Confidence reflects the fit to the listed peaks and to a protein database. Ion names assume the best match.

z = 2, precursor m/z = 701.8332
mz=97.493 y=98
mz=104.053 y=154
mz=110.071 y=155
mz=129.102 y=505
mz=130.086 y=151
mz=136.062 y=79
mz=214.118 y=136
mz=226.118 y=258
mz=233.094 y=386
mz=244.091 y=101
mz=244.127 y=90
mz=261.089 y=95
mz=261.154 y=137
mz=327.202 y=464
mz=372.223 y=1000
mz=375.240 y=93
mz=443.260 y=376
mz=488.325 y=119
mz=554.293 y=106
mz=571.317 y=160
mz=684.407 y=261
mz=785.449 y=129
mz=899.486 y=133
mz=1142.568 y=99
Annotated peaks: 104.053 [Imm-M], 129.102 [y1-H2O], 130.086 [y1-NH3], 226.118 [internal PQ], 233.094 [a2], 244.091 [internal DQ], 261.089 [b2], 372.223 [y3], 443.260 [y4], 554.293 [y5-NH3], 571.317 [y5], 684.407 [y6], 785.449 [y7], 899.486 [y8], 1142.568 [y10]
Likeliest peptide: MEDQNTIQAPQK
Confidence: 99%
Not ruled out: none close
Chemical formula: C57H95N17O22S | Calculated mass: 1401.6558 Da | Precursor mass error: -2.8 ppm | Explained intensity: 74% | Bonds covered: 7 of 11

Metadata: Species in the dataset: Macaca mulatta and Rattus norvegicus. The proteins underwent trypsin digestion. Instrument: Q Exactive.